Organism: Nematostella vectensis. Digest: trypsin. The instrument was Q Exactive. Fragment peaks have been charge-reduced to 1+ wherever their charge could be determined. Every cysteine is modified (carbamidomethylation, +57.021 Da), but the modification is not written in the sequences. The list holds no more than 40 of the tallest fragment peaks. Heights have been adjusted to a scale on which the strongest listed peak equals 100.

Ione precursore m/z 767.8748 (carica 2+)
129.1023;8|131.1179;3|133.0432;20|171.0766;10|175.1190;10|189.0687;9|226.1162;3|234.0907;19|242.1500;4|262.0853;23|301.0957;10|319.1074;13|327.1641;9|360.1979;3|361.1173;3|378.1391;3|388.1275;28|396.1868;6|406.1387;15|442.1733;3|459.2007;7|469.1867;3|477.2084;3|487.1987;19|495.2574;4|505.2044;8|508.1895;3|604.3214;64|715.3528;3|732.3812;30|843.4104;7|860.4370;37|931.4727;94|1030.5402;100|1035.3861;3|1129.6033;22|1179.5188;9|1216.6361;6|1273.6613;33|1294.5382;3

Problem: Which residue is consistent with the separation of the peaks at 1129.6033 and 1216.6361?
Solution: The gap comes to 87.0328. The residue that fits is serine (S), residue mass 87.0320.

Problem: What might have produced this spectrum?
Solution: {"CTGSVVAQQPFGGAR": "firm, 99%"}

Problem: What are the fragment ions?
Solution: [(133.0432, "a(1)"), (175.1190, "y(1)"), (226.1162, "int(QP)"), (234.0907, "a(2)"), (262.0853, "b(2)"), (301.0957, "b(3)-H2O"), (319.1074, "b(3)"), (360.1979, "y(4)"), (388.1275, "b(4)-H2O"), (406.1387, "b(4)"), (477.2084, "a(5)"), (487.1987, "b(5)-H2O"), (505.2044, "b(5)"), (604.3214, "y(6)"), (715.3528, "y(7)-NH3"), (732.3812, "y(7)"), (843.4104, "y(8)-NH3"), (860.4370, "y(8)"), (931.4727, "y(9)"), (1030.5402, "y(10)"), (1129.6033, "y(11)"), (1216.6361, "y(12)"), (1273.6613, "y(13)")]

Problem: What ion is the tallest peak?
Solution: Identity of m/z 1030.5402: y(10) - the last 10 residues (VAQQPFGGAR), charge 1+.